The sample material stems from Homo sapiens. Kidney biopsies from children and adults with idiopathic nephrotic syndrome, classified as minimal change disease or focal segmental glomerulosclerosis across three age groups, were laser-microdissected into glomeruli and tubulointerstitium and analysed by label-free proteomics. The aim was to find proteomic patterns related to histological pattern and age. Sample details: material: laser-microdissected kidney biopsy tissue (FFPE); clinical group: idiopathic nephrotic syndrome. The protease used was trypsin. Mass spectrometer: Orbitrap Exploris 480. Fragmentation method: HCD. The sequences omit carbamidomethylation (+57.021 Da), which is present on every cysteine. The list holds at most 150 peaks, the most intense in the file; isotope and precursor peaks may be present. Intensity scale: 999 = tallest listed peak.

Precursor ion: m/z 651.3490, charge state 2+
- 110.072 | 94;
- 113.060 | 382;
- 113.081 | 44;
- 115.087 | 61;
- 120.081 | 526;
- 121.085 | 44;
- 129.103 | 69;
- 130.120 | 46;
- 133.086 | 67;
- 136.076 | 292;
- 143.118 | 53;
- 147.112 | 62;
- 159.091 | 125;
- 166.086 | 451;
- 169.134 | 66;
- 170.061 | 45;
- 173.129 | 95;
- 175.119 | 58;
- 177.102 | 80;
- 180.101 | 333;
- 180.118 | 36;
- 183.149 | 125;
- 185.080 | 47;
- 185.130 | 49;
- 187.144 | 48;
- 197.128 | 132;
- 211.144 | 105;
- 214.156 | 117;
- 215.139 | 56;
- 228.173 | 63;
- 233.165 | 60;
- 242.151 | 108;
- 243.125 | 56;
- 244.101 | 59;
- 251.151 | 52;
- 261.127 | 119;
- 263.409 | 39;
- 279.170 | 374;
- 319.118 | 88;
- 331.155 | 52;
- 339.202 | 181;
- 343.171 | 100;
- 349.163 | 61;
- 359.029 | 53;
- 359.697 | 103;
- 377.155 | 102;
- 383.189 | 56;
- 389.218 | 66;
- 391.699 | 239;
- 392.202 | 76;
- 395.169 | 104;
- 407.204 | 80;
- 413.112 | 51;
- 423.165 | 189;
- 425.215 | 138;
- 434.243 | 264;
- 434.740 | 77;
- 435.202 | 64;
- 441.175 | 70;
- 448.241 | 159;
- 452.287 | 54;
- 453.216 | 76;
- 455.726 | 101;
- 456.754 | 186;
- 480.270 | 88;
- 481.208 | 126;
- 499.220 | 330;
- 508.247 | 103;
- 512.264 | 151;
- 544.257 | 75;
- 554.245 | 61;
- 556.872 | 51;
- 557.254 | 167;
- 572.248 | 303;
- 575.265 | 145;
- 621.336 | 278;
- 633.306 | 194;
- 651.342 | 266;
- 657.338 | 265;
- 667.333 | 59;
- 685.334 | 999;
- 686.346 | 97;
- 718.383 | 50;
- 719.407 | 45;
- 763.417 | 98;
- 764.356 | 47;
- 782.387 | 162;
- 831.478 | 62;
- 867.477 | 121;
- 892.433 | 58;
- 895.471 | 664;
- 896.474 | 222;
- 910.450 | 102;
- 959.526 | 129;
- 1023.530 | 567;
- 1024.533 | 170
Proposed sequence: LM[Oxidation]SSHLPIQIF
Match confidence: 0.98
Other contenders: none
Molecular formula: C60H96N14O16S; Mass error: -1.1 ppm; Bonds covered: 7 of 10; From protein: Sulfotransferase 2B1 (SULT2B1, O00204); Measured neutral mass: 1300.683 Da; Termini: one end was not made by the enzyme; Stretches of unproven order: L1-M2, S3-H5
Annotation: immonium H (110.07), immonium F (120.08), immonium F isotope (121.09), y1 (166.09), b2-CH4SO (197.13), b2 (261.13), y2 (279.17), int PIQ (339.20), b6++ (343.17), y3-H2O (389.22), b7++ (391.70), b7++ isotope (392.20), int SSHL (425.22), b8++ (448.24), int LPIQ (452.29), b9++ (512.26), a5 (544.26), b5 (572.25), b6-CH4SO (621.34), a6 (657.34), b6 (685.33), b7-CH4SO (718.38), b7 (782.39), b8-CH4SO (831.48), a8 (867.48), b8 (895.47), b8 isotope (896.47), b9-CH4SO (959.53), b9 (1023.53), b9 isotope (1024.53)